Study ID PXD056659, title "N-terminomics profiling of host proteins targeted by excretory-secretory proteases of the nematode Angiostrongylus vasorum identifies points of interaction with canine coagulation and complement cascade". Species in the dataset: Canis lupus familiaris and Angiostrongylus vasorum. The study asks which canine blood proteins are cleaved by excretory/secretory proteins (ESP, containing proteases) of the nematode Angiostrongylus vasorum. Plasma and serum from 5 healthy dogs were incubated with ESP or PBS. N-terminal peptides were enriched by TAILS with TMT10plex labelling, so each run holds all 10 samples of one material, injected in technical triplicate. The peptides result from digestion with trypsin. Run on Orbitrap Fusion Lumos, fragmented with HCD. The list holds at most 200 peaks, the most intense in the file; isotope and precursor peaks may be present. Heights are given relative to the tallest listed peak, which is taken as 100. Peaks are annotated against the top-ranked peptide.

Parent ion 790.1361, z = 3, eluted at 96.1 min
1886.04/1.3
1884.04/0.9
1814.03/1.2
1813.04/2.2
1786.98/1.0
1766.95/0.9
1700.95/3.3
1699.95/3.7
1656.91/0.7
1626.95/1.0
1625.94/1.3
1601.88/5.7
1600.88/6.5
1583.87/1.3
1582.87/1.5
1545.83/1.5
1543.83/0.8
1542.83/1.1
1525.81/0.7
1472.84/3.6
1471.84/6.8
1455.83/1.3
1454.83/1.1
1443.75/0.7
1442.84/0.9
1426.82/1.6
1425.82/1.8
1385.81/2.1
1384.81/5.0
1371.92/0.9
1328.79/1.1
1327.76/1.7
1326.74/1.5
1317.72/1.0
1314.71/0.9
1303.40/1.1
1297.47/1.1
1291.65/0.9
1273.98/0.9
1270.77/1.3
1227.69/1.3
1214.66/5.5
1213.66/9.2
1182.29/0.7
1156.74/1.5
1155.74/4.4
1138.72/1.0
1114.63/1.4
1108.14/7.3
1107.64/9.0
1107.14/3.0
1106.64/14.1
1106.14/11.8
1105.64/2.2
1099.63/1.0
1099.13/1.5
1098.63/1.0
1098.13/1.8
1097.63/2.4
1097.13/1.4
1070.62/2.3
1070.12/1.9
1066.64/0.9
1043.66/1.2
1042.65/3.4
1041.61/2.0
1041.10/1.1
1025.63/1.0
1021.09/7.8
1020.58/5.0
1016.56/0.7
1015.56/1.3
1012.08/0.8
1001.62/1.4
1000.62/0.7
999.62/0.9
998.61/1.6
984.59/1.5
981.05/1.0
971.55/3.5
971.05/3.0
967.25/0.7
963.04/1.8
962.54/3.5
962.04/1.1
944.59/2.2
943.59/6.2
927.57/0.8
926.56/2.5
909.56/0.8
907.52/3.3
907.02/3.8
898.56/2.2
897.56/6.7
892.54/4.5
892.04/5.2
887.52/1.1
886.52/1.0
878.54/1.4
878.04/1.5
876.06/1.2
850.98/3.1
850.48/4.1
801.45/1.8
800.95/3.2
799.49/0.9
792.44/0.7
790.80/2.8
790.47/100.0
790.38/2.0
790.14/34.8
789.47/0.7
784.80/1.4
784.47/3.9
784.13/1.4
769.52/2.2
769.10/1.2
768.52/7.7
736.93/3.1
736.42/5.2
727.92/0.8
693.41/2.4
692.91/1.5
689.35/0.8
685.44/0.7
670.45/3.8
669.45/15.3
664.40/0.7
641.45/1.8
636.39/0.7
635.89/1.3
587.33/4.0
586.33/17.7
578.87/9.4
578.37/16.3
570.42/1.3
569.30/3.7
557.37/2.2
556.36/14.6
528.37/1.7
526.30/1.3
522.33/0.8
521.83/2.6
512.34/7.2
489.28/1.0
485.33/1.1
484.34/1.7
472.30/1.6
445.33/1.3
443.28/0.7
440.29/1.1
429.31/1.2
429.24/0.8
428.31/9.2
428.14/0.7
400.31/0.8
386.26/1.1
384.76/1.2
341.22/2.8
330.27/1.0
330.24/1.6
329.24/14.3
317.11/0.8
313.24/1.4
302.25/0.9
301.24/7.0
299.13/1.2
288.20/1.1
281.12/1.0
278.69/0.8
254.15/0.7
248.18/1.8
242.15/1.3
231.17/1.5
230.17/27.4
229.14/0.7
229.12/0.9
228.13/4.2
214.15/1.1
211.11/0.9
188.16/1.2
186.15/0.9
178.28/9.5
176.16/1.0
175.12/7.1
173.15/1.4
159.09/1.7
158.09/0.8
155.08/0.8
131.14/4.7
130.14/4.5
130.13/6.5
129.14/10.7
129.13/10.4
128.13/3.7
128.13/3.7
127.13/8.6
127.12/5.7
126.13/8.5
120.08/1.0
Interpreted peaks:
- 126.13: reporter
- 127.12: reporter
- 127.13: reporter
- 128.13: reporter
- 128.13: reporter
- 129.13: reporter
- 129.14: reporter
- 130.13: reporter
- 130.14: reporter
- 131.14: reporter
- 155.08: PG internal
- 158.09: y1-NH3
- 175.12: y1
- 211.11: VE-H2O internal
- 214.15: QL-CO internal
- 229.12: VE internal
- 230.17: whole tag
- 231.17: whole tag iso1
- 242.15: QL internal
- 288.20: y2
- 299.13: PGGS internal
- 301.24: a1
- 302.25: a1 iso1
- 329.24: b1
- 330.24: b1 iso1
- 341.22: QLV internal
- 472.30: y7^2
- 489.28: y5
- 512.34: K[TMT6plex]PG internal
- 521.83: y8^2
- 522.33: y8^2 iso1
- 569.30: y6-NH3
- 570.42: LVK[TMT6plex] internal
- 578.37: y9^2
- 578.87: y9^2 iso1
- 586.33: y6
- 587.33: y6 iso1
- 635.89: y10^2
- 636.39: y10^2 iso1
- 641.45: a4
- 664.40: y11^2
- 669.45: b4
- 670.45: b4 iso1
- 685.44: DLVK[TMT6plex] internal
- 784.13: parent-H2O^3
- 784.47: parent-NH3^3
- 784.80: parent-NH3^3 iso1
- 790.14: parent^3
- 850.48: y14^2
- 850.98: y14^2 iso1
- 892.04: b12^2
- 892.54: b12^2 iso1
- 926.56: y7-NH3
- 927.57: y7-NH3 iso1
- 943.59: y7
- 944.59: y7 iso1
- 1012.08: y17-NH3^2
- 1020.58: y17^2
- 1021.09: y17^2 iso1
- 1025.63: y8-NH3
- 1041.10: b16^2
- 1041.61: b16^2 iso1
- 1042.65: y8
- 1043.66: y8 iso1
- 1138.72: y9-NH3
- 1155.74: y9
- 1156.74: y9 iso1
- 1213.66: b9
- 1214.66: b9 iso1
- 1270.77: y10
- 1326.74: b10
- 1327.76: b10 iso1
- 1425.82: b11
- 1426.82: b11 iso1
- 1699.95: y14
- 1700.95: y14 iso1
Assignment: [TMT6plex]-VQLVESRGDLVK[TMT6plex]PGGSLR (moderate, 65%); or [TMT6plex]-VQVLESRGDLVK[TMT6plex]PGGSLR (very weak, 25%)
Observed mass: 2367.386 Da